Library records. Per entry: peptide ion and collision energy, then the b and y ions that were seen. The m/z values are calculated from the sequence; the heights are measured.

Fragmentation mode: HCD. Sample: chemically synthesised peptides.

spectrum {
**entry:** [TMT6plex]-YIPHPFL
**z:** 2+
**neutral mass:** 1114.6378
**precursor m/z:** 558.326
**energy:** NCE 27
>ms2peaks
'279.17': 100 [y2]
'370.72': 360 [b4^2+]
'376.22': 830 [y3]
'393.23': 30 [b1]
'419.24': 90 [b5^2+]
'492.78': 390 [b6^2+]
'506.32': 230 [b2]
'603.37': 40 [b3]
'610.33': 30 [y5]
'740.43': 1000 [b4]
}

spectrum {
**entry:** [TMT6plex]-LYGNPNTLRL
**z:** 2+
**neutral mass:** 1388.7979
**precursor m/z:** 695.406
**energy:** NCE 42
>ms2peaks
'132.10': 50 [y1]
'288.20': 140 [y2]
'343.25': 590 [b1]
'401.29': 80 [y3]
'502.33': 70 [y4]
'506.32': 250 [b2]
'563.34': 300 [b3]
'616.38': 30 [y5]
'629.86': 50 [b9^2+]
'677.38': 1000 [b4]
'713.43': 190 [y6]
'774.43': 50 [b5]
'827.47': 30 [y7]
'884.49': 160 [y8]
'888.48': 160 [b6]
'989.53': 90 [b7]
'1047.56': 340 [y9]
'1102.61': 60 [b8]
}

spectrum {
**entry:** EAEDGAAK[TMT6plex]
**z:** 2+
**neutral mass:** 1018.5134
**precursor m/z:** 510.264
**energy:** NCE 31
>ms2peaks
'201.09': 180 [b2]
'376.28': 530 [y1]
'445.74': 30 [y7^2+]
'447.31': 1000 [y2]
'518.35': 250 [y3]
'575.37': 550 [y4]
'690.40': 390 [y5]
'819.44': 140 [y6]
}

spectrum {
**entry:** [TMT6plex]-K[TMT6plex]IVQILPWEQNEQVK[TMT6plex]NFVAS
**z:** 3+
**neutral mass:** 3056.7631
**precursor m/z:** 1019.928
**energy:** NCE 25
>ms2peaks
'400.29': 20 [b3^2+]
'464.32': 50 [b4^2+]
'520.87': 230 [b5^2+]
'537.27': 20 [y5]
'577.41': 1000 [b6^2+]
'625.93': 40 [b7^2+]
'718.97': 70 [b8^2+]
'746.90': 10 [y11^2+]
'783.49': 140 [b9^2+]
'799.58': 10 [b3]
'847.52': 80 [b10^2+]
'894.52': 90 [y6]
'904.55': 50 [b11^2+]
'927.64': 10 [b4]
'952.99': 170 [y14^2+]
'969.07': 80 [b12^2+]
'993.59': 40 [y7]
'1009.53': 20 [y15^2+]
'1033.10': 60 [b13^2+]
'1040.72': 40 [b5]
'1082.63': 60 [b14^2+]
'1121.65': 30 [y8]
'1153.81': 160 [b6]
'1250.69': 20 [y9]
'1261.26': 20 [b15^2+]
'1364.74': 20 [y10]
}